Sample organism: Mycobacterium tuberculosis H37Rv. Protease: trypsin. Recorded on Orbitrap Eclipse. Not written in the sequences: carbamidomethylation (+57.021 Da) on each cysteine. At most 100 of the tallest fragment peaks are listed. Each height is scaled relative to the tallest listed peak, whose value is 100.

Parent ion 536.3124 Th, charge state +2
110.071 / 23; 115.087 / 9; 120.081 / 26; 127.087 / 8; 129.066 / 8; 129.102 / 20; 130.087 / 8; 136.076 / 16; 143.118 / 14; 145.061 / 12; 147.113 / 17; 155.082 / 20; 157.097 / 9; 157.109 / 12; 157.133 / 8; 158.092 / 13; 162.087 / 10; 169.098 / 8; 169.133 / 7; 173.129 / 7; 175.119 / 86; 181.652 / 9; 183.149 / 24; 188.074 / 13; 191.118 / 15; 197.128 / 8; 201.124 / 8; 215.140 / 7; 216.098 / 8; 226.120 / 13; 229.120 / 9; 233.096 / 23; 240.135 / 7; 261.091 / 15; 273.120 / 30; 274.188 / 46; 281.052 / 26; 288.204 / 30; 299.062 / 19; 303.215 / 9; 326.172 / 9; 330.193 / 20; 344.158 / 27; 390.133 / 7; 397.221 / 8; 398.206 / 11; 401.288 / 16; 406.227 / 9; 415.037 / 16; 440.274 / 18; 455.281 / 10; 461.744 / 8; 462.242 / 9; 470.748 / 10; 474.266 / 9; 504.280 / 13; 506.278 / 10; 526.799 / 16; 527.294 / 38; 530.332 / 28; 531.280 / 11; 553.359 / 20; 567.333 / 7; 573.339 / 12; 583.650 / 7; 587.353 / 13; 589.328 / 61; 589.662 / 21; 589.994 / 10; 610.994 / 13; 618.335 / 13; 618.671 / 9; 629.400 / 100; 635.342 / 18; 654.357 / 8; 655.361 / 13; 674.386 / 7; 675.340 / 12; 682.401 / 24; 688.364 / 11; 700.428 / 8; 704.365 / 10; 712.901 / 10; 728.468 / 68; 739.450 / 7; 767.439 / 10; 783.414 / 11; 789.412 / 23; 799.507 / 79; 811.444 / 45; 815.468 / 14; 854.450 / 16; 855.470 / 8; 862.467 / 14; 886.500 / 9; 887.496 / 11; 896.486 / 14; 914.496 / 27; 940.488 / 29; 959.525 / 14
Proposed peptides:
  SGQAVVELLR (99%)
Modified residues: none; Formula: C46H82N14O15; Precursor mass error: +1.7 ppm; Share of listed intensity explained: 29%; Protein: Dihydroxy-acid dehydratase (ilvD, P9WKJ5); Position in protein: 254-263; Measured neutral mass: 1070.610 Da; Order not fixed by the main ion series: S1-G2
Fragment matches: 175.119 (y_1); 288.204 (y_2); 401.288 (y_3); 530.332 (y_4); 629.400 (y_5); 728.468 (y_6); 799.507 (y_7); 145.061 (b_2); 273.120 (b_3); 344.158 (b_4); 157.109 (y_1-H2O); 158.092 (y_1-NH3); 455.281 (y_8-H2O^2)
Probable co-eluting peptide: MEEELHKR/2 at m/z 536.27, with 261.091 (b_2); 303.215 (y_2); 390.133 (b_3); 440.274 (y_3); 553.359 (y_4); 682.401 (y_5); 811.444 (y_6); 940.488 (y_7)